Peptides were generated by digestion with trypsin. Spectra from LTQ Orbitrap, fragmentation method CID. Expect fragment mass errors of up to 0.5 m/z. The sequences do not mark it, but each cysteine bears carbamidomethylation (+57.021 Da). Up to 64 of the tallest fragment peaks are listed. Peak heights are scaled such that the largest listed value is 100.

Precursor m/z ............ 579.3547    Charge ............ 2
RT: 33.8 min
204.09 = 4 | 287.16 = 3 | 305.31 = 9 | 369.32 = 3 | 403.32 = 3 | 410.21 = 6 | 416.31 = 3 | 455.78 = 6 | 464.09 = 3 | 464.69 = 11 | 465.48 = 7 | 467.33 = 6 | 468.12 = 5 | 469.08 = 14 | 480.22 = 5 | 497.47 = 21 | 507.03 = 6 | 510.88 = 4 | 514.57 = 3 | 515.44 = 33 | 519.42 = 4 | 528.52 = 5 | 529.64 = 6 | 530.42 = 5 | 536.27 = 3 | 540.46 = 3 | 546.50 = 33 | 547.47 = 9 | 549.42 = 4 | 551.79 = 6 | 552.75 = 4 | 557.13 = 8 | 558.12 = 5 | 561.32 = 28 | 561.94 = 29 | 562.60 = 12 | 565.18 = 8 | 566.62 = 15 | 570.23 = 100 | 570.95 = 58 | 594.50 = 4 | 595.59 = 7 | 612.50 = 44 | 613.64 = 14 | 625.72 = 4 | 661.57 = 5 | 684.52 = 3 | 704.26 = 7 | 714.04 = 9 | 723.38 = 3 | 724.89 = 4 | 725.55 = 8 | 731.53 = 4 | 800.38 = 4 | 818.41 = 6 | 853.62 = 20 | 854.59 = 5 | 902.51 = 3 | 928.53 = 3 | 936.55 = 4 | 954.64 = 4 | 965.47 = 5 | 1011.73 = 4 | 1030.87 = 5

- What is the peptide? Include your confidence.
  RVLKDIQTGK 99%

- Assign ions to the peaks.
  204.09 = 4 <y2> | 287.16 = 3 <?> | 305.31 = 9 <y3> | 369.32 = 3 <b3> | 403.32 = 3 <?> | 410.21 = 6 <?> | 416.31 = 3 <y4-NH3> | 455.78 = 6 <?> | 464.09 = 3 <?> | 464.69 = 11 <?> | 465.48 = 7 <?> | 467.33 = 6 <?> | 468.12 = 5 <?> | 469.08 = 14 <b8-H2O^2> | 480.22 = 5 <?> | 497.47 = 21 <b4> | 507.03 = 6 <?> | 510.88 = 4 <?> | 514.57 = 3 <?> | 515.44 = 33 <?> | 519.42 = 4 <?> | 528.52 = 5 <?> | 529.64 = 6 <?> | 530.42 = 5 <?> | 536.27 = 3 <?> | 540.46 = 3 <?> | 546.50 = 33 <y5> | 547.47 = 9 <y5 13C> | 549.42 = 4 <?> | 551.79 = 6 <?> | 552.75 = 4 <?> | 557.13 = 8 <?> | 558.12 = 5 <?> | 561.32 = 28 <?> | 561.94 = 29 <?> | 562.60 = 12 <?> | 565.18 = 8 <?> | 566.62 = 15 <?> | 570.23 = 100 <prec-H2O^2> | 570.95 = 58 <?> | 594.50 = 4 <b5-H2O> | 595.59 = 7 <?> | 612.50 = 44 <b5> | 613.64 = 14 <b5 13C> | 625.72 = 4 <?> | 661.57 = 5 <y6> | 684.52 = 3 <?> | 704.26 = 7 <?> | 714.04 = 9 <?> | 723.38 = 3 <?> | 724.89 = 4 <?> | 725.55 = 8 <b6> | 731.53 = 4 <?> | 800.38 = 4 <?> | 818.41 = 6 <?> | 853.62 = 20 <b7> | 854.59 = 5 <b7 13C> | 902.51 = 3 <?> | 928.53 = 3 <?> | 936.55 = 4 <?> | 954.64 = 4 <b8> | 965.47 = 5 <?> | 1011.73 = 4 <b9> | 1030.87 = 5 <?>

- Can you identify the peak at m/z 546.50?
  mz=546.50; ion=y5; description=the last 5 residues (IQTGK), charge 1+

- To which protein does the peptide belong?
  Ketol-acid reductoisomerase (NADP(+)) (ilvC, B5ZVQ5, Rhizobium leguminosarum), residues 277 to 286.

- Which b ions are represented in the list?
  b3, b4, b5, b6, b7, b8 and b9.